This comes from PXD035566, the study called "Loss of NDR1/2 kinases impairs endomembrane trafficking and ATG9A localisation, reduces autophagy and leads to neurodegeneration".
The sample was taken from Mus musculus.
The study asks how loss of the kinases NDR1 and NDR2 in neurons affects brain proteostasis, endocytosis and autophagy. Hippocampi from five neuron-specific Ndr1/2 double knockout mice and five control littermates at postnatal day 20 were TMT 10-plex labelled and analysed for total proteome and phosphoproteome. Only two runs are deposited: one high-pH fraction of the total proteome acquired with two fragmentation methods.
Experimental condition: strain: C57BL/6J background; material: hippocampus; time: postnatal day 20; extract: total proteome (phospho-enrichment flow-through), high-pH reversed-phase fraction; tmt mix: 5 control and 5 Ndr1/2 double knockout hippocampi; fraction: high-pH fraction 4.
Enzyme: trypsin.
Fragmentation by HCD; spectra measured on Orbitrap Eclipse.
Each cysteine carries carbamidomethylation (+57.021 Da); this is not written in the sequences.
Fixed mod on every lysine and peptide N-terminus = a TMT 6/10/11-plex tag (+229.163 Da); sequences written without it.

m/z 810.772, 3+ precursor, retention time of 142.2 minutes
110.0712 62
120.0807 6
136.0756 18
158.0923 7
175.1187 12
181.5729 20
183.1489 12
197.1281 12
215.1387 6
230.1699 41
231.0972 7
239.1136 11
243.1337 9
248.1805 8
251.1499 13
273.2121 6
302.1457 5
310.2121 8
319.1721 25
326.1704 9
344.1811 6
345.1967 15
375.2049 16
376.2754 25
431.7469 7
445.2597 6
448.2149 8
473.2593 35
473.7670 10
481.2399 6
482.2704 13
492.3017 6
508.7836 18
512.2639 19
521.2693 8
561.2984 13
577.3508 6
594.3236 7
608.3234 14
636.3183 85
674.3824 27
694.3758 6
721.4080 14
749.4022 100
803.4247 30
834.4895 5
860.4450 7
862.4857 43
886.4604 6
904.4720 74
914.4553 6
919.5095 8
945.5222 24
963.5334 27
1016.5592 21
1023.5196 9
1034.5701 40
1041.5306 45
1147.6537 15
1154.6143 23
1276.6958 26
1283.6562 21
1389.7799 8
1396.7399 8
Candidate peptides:
1. DQYLLTALELHTELLESGR	99%
Modifications: only the fixed ones | Theoretical neutral mass: 2429.3005 Da | Intensity explained: 84% | Bond coverage: 17 of 18 | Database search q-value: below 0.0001 | Species: Mus musculus | Neutral mass: 2429.294 Da
Annotated peaks:
110.0712	immonium H
136.0756	immonium Y
158.0923	y1-NH3
175.1187	y1
197.1281	LT-H2O internal
215.1387	LT internal
230.1699	whole tag
231.0972	TE internal
239.1136	HT internal
243.1337	LE internal
251.1499	LH internal
302.1457	y3-NH3
319.1721	y3
326.1704	TEL-H2O internal
344.1811	TEL internal
345.1967	b1
445.2597	a2
448.2149	y4
473.2593	b2
481.2399	ELHT internal
512.2639	y9-H2O^2
521.2693	y9^2
561.2984	y5
608.3234	a3
636.3183	b3
674.3824	y6
721.4080	a4
749.4022	b4
803.4247	y7
834.4895	a5
862.4857	b5
886.4604	y8-H2O
904.4720	y8
945.5222	b6-H2O
963.5334	b6
1016.5592	b7-H2O
1023.5196	y9-H2O
1034.5701	b7
1041.5306	y9
1147.6537	b8
1154.6143	y10
1276.6958	b9
1283.6562	y11
1389.7799	b10
1396.7399	y12